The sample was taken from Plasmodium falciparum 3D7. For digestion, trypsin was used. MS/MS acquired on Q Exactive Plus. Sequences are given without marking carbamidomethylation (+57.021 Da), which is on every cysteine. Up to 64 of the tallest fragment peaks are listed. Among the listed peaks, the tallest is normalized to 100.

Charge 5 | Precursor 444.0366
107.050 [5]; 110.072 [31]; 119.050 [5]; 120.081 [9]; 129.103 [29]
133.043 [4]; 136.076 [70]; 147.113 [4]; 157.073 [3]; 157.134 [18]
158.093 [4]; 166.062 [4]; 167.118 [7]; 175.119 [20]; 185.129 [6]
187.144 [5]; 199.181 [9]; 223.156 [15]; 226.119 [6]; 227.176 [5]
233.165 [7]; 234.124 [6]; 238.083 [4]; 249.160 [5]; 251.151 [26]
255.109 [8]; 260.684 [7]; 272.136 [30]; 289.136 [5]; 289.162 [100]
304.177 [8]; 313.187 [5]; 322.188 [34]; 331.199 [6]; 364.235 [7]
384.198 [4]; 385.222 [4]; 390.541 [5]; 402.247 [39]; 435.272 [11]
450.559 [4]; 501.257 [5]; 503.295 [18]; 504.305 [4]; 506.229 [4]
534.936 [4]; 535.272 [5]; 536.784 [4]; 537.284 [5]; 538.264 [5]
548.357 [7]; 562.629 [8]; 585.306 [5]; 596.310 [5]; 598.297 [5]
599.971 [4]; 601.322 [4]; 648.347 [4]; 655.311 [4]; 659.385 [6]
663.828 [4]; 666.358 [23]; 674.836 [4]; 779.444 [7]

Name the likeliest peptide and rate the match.
ALHILCKDEDNKLYTINR
P(correct): 99%

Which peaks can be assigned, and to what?
175.119 y1
289.162 y2
402.247 y3
503.295 y4
666.358 y5
779.444 y6
185.129 b2
322.188 b3
435.272 b4
548.357 b5
598.297 b10++
655.311 b11++
158.093 y1-NH3
272.136 y2-NH3
385.222 y3-NH3
648.347 y5-H2O
167.118 b2-H2O
304.177 b3-H2O
157.134 a2
199.181 IL-CO internal
223.156 LH-CO internal
227.176 IL internal
251.151 LH internal
289.136 CK internal
364.235 LHI internal
110.072 imm. H
133.043 imm. C(cam)
136.076 imm. Y

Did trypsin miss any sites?
n = 2; after K7 and K12.

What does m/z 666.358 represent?
That's y5 at m/z 666.358, in other words the last 5 residues (YTINR), charge 1+.

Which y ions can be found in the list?
y1, y2, y3, y4, y5 and y6.